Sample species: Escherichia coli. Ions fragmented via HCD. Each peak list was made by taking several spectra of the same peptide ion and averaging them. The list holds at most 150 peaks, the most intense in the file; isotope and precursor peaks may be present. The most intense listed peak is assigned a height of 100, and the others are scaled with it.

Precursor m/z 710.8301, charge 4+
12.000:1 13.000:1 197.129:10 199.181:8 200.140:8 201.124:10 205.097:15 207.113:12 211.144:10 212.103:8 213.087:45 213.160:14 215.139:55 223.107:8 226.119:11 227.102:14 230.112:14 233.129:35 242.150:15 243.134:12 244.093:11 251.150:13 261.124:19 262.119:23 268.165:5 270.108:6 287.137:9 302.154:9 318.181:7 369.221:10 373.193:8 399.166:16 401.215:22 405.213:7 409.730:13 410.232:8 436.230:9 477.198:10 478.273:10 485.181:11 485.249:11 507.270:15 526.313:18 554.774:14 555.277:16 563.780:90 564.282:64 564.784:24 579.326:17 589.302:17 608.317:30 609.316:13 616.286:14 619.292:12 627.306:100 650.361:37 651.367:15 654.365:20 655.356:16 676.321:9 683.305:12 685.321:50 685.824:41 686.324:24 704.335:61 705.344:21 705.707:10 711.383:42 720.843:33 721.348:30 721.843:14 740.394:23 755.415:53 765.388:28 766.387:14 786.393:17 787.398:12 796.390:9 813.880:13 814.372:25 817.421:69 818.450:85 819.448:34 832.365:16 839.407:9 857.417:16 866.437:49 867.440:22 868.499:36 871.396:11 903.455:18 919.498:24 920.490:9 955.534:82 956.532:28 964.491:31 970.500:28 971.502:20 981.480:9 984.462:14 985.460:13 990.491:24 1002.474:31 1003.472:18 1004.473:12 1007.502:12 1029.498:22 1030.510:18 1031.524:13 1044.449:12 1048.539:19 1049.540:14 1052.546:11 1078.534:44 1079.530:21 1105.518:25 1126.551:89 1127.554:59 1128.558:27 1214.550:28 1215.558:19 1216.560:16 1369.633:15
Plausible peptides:
  GIAYLHMSEPDWAGGEPYTDAFREK, probability 99%
Modified residues: none | Matched intensity: 41% | From protein: N-ethylmaleimide reductase (nemA, P77258) | Location: 265-289 | Organism: Escherichia coli | Stretches of unproven order: G1-A3, L5-H6, S8-E9, G14-E16, F22-K25
Peak assignments:
ion	m/z
y4	579.326
y5	650.361
y6	765.388
y7	866.437
y8	1029.498
y9	1126.551
y9(2+)	563.780
y12	1369.633
y12(2+)	685.321
y13(2+)	720.843
y14(2+)	813.880
y15(2+)	871.396
b3	242.150
b4	405.213
b6	655.356
b7	786.393
b9	1002.474
b11	1214.550
y9-H2O(2+)	554.774
y10-H2O(2+)	619.292
y12-H2O(2+)	676.321
GGE internal	244.093
PDW internal	399.166
PYTD internal	477.198
HMSE internal	485.181
AYLH internal	485.249
y9-H2O(2+) iso1	555.277
y9(2+) iso1	564.282
y9(2+) iso2	564.784
y5 iso1	651.367
y12(2+) iso1	685.824
y12(2+) iso2	686.324
y13(2+) iso1	721.348
y13(2+) iso2	721.843
y6 iso1	766.387
b7 iso1	787.398
y14(2+) iso1	814.372
y7 iso1	867.440
b9 iso1	1003.472
b9 iso2	1004.473
y8 iso1	1030.510
y8 iso2	1031.524
y9 iso1	1127.554
y9 iso2	1128.558
b11 iso1	1215.558
b11 iso2	1216.560